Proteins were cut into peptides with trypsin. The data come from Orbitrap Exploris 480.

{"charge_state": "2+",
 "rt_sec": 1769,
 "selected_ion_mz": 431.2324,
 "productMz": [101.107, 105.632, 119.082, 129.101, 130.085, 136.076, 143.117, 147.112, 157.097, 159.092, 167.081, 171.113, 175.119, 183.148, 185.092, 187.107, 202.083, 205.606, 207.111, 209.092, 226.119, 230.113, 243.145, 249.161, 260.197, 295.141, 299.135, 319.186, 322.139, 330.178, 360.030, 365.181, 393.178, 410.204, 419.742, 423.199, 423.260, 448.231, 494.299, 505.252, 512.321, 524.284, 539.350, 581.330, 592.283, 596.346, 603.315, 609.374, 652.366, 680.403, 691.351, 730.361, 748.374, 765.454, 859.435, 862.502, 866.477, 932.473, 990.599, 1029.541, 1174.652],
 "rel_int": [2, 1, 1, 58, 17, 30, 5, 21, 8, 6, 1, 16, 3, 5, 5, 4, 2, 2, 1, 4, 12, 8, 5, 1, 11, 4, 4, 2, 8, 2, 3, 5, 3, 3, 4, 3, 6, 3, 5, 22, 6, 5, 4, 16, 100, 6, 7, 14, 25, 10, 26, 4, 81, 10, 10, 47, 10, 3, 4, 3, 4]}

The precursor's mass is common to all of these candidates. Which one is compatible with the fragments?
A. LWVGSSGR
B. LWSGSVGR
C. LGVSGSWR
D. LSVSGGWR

Answer: C
Tally of matched b and y ions: 2 for A, 2 for B, 7 for C and 2 for D.

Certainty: near certain
Fragment annotation: 175.119: y1 +R | 448.231: y3 +SW | 505.252: y4 +G | 592.283: y5 +S | 691.351: y6 +V | 748.374: y7 +G | 171.113: b2 +LG | 730.361: y7-H2O | 143.117: a2 | 159.092: immonium W